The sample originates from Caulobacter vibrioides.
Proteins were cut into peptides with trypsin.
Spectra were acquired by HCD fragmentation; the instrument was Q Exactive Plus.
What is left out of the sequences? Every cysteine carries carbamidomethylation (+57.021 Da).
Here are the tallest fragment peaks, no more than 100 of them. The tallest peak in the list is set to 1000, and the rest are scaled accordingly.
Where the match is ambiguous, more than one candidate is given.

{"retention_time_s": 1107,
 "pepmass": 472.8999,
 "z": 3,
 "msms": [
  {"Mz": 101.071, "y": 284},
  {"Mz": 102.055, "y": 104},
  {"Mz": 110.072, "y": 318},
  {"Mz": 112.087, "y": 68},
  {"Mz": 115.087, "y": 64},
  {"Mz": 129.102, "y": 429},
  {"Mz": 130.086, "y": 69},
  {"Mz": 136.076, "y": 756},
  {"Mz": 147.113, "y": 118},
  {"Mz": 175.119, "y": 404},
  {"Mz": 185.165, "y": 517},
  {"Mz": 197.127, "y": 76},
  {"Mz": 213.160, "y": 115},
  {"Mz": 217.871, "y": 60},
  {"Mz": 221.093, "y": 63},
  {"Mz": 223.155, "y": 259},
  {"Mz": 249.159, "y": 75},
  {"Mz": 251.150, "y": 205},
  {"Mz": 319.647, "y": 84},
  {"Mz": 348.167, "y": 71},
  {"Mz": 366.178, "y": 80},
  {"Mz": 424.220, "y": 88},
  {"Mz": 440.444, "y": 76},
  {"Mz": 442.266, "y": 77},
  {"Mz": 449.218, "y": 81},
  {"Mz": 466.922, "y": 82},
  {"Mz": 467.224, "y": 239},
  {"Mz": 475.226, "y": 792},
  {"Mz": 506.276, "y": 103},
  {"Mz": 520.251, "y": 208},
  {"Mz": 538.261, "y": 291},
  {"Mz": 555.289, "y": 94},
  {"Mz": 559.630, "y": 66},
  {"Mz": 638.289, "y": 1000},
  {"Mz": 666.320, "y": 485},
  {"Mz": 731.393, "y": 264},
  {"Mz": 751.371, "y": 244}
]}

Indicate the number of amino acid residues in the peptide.
12 residues.

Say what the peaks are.
y5 at 638.289, y4 at 475.226, imm Y at 136.076, b6 at 666.320, y1 at 175.119, imm H at 110.072, b5 at 538.261, imm Q at 101.071, a2 at 223.155, y6 at 751.371, b4 at 467.224, b5-H2O at 520.251, b2 at 251.150, imm E at 102.055, y5++ at 319.647, b4-H2O at 449.218, b3 at 366.178, b3-H2O at 348.167, imm R-NH3 at 112.087, internal YG at 221.093

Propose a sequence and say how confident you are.
HIDTAQIYGNER (secure, 99%)